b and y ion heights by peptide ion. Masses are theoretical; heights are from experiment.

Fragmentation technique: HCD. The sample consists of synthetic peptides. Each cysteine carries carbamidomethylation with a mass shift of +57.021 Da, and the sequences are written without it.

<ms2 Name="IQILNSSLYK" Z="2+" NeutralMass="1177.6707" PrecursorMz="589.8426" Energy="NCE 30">
<m_z>937.535 242.150 824.451 711.367 355.234 597.324 310.176 1065.594 147.113 510.292 423.260 412.729 469.271 533.301 582.361</m_z>
<y>100 84 53 28 15 11 9 9 6 5 4 2 2 2 1</y>
<ion>"y8" "b2" "y7" "y6" "b3" "y5" "y2" "y9" "y1" "y4" "y3" "y7++" "y8++" "y9++" "b5"</ion>
</ms2>

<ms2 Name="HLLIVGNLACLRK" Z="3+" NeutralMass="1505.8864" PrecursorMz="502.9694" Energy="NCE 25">
<m_z>628.879 647.366 747.451 251.150 685.421 477.318 572.337 515.795 466.261 633.408 931.514 324.187 364.234 380.729 437.750 430.771 760.450 860.535 147.113 317.208 1030.583 288.668</m_z>
<y>100 58 49 39 39 19 16 14 11 11 10 9 9 9 9 8 8 4 3 3 3 2</y>
<ion>"y11++" "y5" "b7" "b2" "y12++" "b4" "y10++" "y9++" "y8++" "b6" "y8" "y5++" "b3" "y6++" "y7++" "b8++" "y6" "b8" "y1" "b6++" "y9" "y4++"</ion>
</ms2>

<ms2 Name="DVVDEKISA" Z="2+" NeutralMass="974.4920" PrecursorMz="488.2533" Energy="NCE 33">
<m_z>215.103 662.336 761.404 547.309 418.266 177.087 799.420 314.171 381.206 429.198 558.241 290.171</m_z>
<y>100 48 37 27 17 16 5 4 4 3 3 2</y>
<ion>"b2" "y6" "y7" "y5" "y4" "y2" "b7" "b3" "y7++" "b4" "b5" "y3"</ion>
</ms2>